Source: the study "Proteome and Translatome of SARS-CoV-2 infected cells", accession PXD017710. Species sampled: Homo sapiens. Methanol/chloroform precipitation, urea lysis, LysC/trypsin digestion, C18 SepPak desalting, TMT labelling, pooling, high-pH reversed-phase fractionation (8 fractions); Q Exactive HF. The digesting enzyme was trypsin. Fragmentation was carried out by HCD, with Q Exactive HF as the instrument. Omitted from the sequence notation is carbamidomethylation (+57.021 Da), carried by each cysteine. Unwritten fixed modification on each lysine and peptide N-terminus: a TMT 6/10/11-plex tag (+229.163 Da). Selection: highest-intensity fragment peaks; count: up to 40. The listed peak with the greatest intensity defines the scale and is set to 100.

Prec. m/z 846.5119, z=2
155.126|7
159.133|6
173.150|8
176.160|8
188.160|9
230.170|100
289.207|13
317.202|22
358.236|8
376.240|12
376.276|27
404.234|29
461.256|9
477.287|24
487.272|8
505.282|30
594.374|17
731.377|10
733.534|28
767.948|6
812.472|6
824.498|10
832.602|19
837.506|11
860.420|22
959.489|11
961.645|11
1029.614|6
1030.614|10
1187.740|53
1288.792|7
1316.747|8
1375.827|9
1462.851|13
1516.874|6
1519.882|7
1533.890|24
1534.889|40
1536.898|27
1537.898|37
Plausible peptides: {"SSTPEEVKK": 0.99}
PTMs: only the fixed ones; Chemical formula: C66[13C]12H133N14[15N]3O23; Theoretical neutral mass: 1691.0074 Da; Precursor mass error: +1.1 ppm; Explained intensity: 66%; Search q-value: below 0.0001; From protein: Cofilin-1 (CFL1, P23528); Location: 23-31; Taxon: Homo sapiens; Stretches of unproven order: P4-E5
Ions assigned:
m/z 230.17: cleaved tag
m/z 289.21: a1
m/z 317.20: b1
m/z 376.24: a2
m/z 376.28: y1
m/z 404.23: b2
m/z 477.29: a3
m/z 487.27: b3-18
m/z 505.28: b3
m/z 594.37: y6^2
m/z 731.38: b5
m/z 733.53: y2
m/z 812.47: internal PEEVK
m/z 832.60: y3
m/z 837.51: parent-18^2
m/z 860.42: b6
m/z 959.49: b7
m/z 961.65: y4
m/z 1187.74: y6
m/z 1288.79: y7
m/z 1316.75: b8
m/z 1375.83: y8